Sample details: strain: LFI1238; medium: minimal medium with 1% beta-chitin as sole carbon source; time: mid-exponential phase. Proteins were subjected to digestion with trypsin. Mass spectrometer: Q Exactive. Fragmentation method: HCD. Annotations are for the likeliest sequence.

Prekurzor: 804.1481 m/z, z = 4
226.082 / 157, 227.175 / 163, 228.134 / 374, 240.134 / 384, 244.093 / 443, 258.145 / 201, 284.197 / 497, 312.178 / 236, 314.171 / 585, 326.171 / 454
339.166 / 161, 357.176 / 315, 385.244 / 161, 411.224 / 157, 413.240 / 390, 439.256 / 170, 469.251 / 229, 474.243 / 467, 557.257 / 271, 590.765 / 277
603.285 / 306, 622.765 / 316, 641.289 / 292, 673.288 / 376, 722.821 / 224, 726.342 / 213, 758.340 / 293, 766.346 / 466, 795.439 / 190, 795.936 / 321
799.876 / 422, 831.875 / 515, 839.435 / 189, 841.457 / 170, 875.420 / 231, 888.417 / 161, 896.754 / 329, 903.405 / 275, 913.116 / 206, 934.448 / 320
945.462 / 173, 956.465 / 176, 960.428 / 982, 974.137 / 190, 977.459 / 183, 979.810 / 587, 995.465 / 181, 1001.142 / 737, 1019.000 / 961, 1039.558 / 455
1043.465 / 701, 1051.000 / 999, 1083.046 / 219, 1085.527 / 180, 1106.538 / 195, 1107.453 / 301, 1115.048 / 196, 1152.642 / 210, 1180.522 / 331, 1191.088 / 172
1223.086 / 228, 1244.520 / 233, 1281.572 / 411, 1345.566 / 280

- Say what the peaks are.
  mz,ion
226.082,int. NE-H2O
227.175,int. LI
228.134,int. LN
240.134,int. EK-H2O
244.093,int. NE
258.145,int. EK
284.197,b3
314.171,int. IAE
326.171,int. PDL
339.166,int. ELN-H2O
357.176,int. ELN
385.244,a4
413.240,b4
439.256,int. PDLI
474.243,y4
590.765,y10-CH4SO++
603.285,y5
622.765,y10++
641.289,y11-CH4SO++
673.288,y11++
722.821,y12++
726.342,y13-CH4SO++
758.340,y13++
766.346,y6
799.876,y14-CH4SO++
831.875,y14++
888.417,y15++
896.754,y23+++
903.405,y7
934.448,y24+++
960.428,y8
977.459,y25+++
1001.142,y26+++
1019.000,y18-CH4SO++
1043.465,y9-CH4SO
1051.000,y18++
1083.046,y19-CH4SO++
1106.538,y19-NH3++
1107.453,y9
1115.048,y19++
1180.522,y10-CH4SO
1191.088,y21-CH4SO++
1223.086,y21++
1244.520,y10
1281.572,y11-CH4SO
1345.566,y11

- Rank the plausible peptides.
  1) VIAELNESEKPDLIFAVTHM[+15.9949]GHYENGQR | 99%